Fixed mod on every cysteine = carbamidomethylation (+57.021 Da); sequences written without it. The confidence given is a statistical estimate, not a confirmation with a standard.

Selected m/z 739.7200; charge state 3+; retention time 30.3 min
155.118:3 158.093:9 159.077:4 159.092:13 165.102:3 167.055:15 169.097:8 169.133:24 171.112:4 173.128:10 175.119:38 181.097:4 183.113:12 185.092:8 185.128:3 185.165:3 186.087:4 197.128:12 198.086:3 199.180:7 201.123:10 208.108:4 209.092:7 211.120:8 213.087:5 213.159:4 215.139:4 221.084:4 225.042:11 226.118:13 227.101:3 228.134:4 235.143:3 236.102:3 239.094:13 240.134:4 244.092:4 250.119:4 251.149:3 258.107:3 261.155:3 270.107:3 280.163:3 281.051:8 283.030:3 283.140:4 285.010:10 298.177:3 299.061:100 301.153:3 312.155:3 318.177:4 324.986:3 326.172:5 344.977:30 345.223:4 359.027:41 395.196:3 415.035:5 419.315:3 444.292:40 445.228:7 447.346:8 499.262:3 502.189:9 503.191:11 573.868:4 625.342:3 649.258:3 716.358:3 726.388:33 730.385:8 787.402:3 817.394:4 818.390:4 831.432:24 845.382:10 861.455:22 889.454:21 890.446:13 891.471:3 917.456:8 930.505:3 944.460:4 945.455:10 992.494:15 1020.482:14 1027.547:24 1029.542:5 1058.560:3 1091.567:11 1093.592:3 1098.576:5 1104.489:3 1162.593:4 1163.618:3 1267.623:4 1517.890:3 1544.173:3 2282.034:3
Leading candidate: ARPSSINYMVAPVTGNDVGIR - 99%
PTMs: none
Molecular formula: C95H157N29O30S
Theoretical neutral mass: 2216.1372 Da
Matched intensity: 31%
Bond coverage: 13 of 20
Species: Homo sapiens
Neutral mass: 2216.138 Da
Residues whose order the peaks leave open: A1-S5, I6-N7, G15-N16, G19-I20
Explained peaks:
y1-NH3 158.093
y1 175.119
b2-NH3 211.120
y5++ 280.163
int(PVT) 298.177
y3 345.223
y4 444.292
b8++ 445.228
b5 499.262
b7 726.388
y7 730.385
y8 831.432
a8 861.455
b8 889.454
y9 930.505
a9 992.494
b9 1020.482
y10 1027.547
y11 1098.576

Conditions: Organism of origin: Homo sapiens. Conditions of this sample: material: urinary exosomes. The data were collected using HCD fragmentation.